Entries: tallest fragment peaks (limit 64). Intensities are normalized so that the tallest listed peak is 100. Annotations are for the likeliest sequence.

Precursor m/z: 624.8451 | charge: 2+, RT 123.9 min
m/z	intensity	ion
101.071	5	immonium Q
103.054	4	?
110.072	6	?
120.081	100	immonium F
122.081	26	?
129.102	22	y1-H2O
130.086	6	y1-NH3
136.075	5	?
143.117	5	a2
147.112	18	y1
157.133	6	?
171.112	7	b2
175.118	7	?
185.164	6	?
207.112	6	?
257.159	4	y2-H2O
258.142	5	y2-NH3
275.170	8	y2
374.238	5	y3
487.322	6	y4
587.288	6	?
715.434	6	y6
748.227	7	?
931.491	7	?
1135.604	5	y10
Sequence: IGFSEVELVQK, probability 0.99
Modified residues: none; Formula: C57H93N13O18; Precursor mass error: -0.4 ppm; Intensity explained: 70%; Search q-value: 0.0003; Order not shown by the fragments: F3-E5, V6-E7

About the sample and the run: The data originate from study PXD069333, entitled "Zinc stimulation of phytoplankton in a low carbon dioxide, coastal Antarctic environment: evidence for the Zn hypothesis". The sample: organism: marine phytoplankton community (marine metagenome); material: seawater particulate biomass on GFF filter; setting: coastal Antarctic surface ocean, shipboard incubation. The proteins were cleaved with trypsin. Recorded on Orbitrap Fusion.